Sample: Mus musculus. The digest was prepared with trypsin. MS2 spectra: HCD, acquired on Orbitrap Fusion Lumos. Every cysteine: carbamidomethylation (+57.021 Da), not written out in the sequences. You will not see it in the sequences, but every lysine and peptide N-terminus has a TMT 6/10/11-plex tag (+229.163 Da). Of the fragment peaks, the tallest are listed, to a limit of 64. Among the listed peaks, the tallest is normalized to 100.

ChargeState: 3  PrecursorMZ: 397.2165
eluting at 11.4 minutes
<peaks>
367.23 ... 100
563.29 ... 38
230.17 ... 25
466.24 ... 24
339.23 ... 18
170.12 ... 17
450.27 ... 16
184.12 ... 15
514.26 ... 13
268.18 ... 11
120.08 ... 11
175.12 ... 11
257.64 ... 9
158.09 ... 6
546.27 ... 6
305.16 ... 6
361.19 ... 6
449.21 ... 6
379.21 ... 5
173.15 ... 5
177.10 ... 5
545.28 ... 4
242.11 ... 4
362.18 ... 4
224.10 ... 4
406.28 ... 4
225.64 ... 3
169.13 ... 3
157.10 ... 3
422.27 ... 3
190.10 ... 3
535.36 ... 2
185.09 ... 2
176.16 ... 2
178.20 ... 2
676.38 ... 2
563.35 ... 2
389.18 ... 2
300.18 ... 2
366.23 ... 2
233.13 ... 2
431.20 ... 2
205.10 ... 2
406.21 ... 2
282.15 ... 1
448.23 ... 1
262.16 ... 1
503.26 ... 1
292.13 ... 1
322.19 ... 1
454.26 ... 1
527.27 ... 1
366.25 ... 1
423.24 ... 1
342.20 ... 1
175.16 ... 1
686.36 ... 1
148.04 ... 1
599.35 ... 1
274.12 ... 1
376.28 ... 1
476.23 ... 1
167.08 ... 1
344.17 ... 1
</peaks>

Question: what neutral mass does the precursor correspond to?
1188.628 Da, i.e. (m/z − 1.00728) × 3.

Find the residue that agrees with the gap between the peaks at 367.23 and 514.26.
The match is methionine (M) with oxidation: gap 147.03, residue mass 147.04.

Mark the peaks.
y1 175.12 | y2 322.19 | y3 379.21 | y4 466.24 | y5 563.29 | y5++ 282.15 | y6 676.38 | b1 367.23 | b1++ 184.12 | b2 514.26 | b2++ 257.64 | y1-NH3 158.09 | y2-NH3 305.16 | y3-NH3 362.18 | y4-H2O 448.23 | y4-NH3 449.21 | y5-H2O 545.28 | y5-NH3 546.27 | b2-CH4SO 450.27 | b3-CH4SO 563.35 | a1 339.23 | a3 599.35 | internal-PS-CO 157.10 | internal-PS-H2O 167.08 | internal-GF-CO 177.10 | internal-PS 185.09 | internal-GF 205.10 | internal-PSG-H2O 224.10 | internal-PSG 242.11 | internal-SGF-H2O 274.12 | internal-SGF 292.13 | internal-PSGF 389.18 | imm. F 120.08 | cleaved tag 230.17

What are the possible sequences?
HM[Oxidation]LPSGFR [secure, 99%]

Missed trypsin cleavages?
No.

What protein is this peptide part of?
Large ribosomal subunit protein eL32 (Rpl32, P62911), residues 68 to 75.